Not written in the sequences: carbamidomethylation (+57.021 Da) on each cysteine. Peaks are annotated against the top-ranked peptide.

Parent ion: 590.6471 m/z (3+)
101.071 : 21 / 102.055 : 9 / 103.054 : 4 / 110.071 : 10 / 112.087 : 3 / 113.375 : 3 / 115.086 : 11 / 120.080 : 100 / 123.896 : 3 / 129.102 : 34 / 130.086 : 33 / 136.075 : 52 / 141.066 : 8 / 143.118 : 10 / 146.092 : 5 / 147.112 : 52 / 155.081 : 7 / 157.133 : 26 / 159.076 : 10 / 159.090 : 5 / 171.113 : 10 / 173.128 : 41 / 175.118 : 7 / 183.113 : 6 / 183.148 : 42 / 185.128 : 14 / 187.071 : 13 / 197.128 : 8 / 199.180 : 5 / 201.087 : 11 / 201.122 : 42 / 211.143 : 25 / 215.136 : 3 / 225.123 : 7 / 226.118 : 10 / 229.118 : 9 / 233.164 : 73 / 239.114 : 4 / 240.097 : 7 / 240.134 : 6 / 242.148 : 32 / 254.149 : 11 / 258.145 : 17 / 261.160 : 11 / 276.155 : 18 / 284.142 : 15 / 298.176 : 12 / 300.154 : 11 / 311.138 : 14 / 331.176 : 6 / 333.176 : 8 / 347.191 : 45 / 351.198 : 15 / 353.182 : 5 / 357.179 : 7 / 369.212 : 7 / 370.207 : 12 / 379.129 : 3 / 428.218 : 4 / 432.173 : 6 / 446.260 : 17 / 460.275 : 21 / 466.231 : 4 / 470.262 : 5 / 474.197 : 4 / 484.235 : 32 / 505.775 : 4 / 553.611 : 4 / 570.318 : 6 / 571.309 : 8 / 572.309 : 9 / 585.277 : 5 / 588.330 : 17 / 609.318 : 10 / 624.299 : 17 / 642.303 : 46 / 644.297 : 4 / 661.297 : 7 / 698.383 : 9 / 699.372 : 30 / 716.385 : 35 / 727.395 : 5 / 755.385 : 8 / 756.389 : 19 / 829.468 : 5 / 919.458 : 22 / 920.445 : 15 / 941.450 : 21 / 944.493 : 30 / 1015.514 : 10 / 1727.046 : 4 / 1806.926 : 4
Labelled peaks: y1 = 147.11 | b7 = 642.30 | y3 = 347.19 | a2 = 183.15 | y6 = 716.39 | y1-H2O = 129.10 | y1-NH3 = 130.09 | b5 = 484.24 | internal GLA = 242.15 | y6-NH3 = 699.37 | y8 = 944.49 | b2 = 211.14 | b10 = 941.45 | imm Q = 101.07 | y4 = 460.28 | y2 = 276.16 | b7-H2O = 624.30 | y2-H2O = 258.15 | y5 = 588.33 | b4-H2O = 351.20 | b3 = 298.18 | internal IQQ = 370.21 | internal LAD = 300.15 | y9 = 1015.51 | y6-H2O = 698.38 | imm E = 102.06 | y5-NH3 = 571.31 | b8 = 755.39 | b4 = 369.21 | y5-H2O = 570.32 | y7 = 829.47 | b6 = 585.28 | a8 = 727.40 | b5-H2O = 466.23
Proposed peptide: PISADTGLADIQQIAEK (confidence 99%)
Modified residues: none
Formula: C76H128N20O28
Theoretical neutral mass: 1768.9207 Da
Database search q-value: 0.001

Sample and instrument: Peptides were produced with trypsin as the protease. The measurements were made on Q Exactive. Peaks come from MaxQuant's processed lists, in which most multiply charged fragments are given as 1+.